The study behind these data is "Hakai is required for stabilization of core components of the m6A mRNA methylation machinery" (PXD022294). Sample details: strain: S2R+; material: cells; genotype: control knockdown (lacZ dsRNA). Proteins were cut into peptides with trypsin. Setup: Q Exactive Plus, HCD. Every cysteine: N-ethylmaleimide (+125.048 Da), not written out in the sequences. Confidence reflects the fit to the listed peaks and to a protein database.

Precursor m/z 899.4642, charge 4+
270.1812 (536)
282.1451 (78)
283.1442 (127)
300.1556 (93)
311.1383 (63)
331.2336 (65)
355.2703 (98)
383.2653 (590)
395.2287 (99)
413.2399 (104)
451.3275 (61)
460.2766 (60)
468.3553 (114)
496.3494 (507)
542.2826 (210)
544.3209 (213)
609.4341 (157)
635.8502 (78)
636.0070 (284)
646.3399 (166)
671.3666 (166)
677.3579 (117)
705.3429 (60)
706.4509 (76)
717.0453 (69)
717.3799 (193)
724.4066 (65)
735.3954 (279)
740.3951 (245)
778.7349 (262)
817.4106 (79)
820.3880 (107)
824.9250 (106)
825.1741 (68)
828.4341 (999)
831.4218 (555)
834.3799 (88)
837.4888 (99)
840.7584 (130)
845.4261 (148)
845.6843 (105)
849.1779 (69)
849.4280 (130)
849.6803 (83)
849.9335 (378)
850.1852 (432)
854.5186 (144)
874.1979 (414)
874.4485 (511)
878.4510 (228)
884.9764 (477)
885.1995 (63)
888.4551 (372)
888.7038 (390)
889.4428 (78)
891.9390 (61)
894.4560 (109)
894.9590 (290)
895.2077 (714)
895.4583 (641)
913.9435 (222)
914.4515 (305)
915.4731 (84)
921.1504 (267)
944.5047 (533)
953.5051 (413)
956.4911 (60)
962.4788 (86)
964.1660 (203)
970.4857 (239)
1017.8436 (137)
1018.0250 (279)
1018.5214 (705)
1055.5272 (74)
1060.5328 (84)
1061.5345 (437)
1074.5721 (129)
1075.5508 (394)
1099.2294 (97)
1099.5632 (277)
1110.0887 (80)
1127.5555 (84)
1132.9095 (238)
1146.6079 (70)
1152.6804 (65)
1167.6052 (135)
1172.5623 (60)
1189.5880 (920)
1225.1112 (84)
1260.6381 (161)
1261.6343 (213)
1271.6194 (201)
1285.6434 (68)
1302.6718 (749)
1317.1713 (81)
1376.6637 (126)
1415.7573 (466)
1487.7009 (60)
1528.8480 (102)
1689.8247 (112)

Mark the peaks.
544.32 y5 | 817.41 y8 +GTD | 635.85 y12++ | 671.37 y13++ +A | 735.40 y14++ +Q | 828.43 y15++ +W | 884.98 y16++ +L | 953.51 y17++ +H | 636.01 y17+++ | 1018.03 y18++ +E | 1074.57 y19++ +L | 1110.09 y20++ +A | 740.40 y20+++ | 1167.61 y21++ +D | 778.73 y21+++ | 1225.11 y22++ +D | 1260.64 y23++ +A | 840.76 y23+++ | 1317.17 y24++ +L | 878.45 y24+++ | 921.15 y25+++ +K | 964.17 y26+++ +E | 1018.52 y27+++ +Y | 1061.53 y28+++ +E | 1099.23 y29+++ +L | 1132.91 y30+++ +T | 849.93 y30++++ | 874.20 y31++++ +P | 300.16 b3 +TPT | 413.24 b4 +L | 542.28 b5 +E | 705.34 b6 +Y | 834.38 b7 +E | 962.48 b8 +K | 1146.61 b10 +LA | 1261.63 b11 +D | 1376.66 b12 +D | 1689.82 b15 +ALE | 913.94 b16++ +H | 970.49 b17++ +L | 1127.56 b19++ +WQ | 894.46 b23+++ | 1017.84 b27+++ | 944.50 y17-H2O++ | 282.15 b3-H2O | 395.23 b4-H2O | 894.96 p-H2O++++ | 895.21 p-NH3++++ | 850.19 y30++++ isotope | 874.45 y31++++ isotope | 895.46 p-NH3++++ isotope | 914.45 b16++ isotope | 1099.56 y29+++ isotope

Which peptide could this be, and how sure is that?
1. TPTLEYEKLADDALEHLWQAISRPGTDAAQVR - firm, 99%